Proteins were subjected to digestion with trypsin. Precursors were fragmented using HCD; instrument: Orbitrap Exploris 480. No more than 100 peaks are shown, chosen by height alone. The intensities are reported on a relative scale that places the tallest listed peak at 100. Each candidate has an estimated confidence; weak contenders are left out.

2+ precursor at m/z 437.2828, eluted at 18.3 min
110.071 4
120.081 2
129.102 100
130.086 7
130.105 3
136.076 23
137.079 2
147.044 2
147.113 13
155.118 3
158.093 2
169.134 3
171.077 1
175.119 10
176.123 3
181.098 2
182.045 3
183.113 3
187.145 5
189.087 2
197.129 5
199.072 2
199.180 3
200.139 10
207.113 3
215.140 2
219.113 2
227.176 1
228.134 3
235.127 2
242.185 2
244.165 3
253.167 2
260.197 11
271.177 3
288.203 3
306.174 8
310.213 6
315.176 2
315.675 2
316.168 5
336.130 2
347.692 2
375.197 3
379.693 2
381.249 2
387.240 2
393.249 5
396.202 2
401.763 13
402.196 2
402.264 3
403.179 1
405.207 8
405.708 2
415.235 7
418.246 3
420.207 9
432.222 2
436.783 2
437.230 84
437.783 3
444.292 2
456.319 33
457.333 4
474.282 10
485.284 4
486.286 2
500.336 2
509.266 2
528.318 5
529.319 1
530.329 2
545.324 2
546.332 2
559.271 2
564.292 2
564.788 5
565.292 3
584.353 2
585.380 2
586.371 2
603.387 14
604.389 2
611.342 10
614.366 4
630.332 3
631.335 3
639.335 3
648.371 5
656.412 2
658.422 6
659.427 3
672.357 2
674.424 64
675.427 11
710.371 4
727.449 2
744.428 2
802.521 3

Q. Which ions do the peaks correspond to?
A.
y1-H2O 129.102
y6 674.424
y4 456.319
y5 603.387
y1 147.113
y7^2 401.763
y6+i 675.427
y2 260.197
b2 200.139
y1-NH3 130.086
internal-AFPV 415.235
internal-PVL 310.213
y7-NH3^2 393.249
internal-AFP 316.168
b6 614.366
b2-NH3 183.113
y7^2+i 402.264
y7 802.521
y1-H2O+i 130.105
b3 271.177
b4 418.246
b3-H2O 253.167
y5+i 604.389
y2-H2O 242.185
immonium F 120.081
a6 586.371
b7 727.449

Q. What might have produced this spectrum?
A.
#1 AKAFPVLK: very high, 99%

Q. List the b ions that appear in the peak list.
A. b2, b3, b4, b6 and b7.

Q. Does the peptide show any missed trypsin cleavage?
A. The chain stayed uncut after K2, which makes 1.

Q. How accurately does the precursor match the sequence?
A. Theoretical m/z 437.2815; mass error +3.1 ppm.

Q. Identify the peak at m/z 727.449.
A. m/z 727.449 is due to b7, that is, the first 7 residues (AKAFPVL), charge 1+.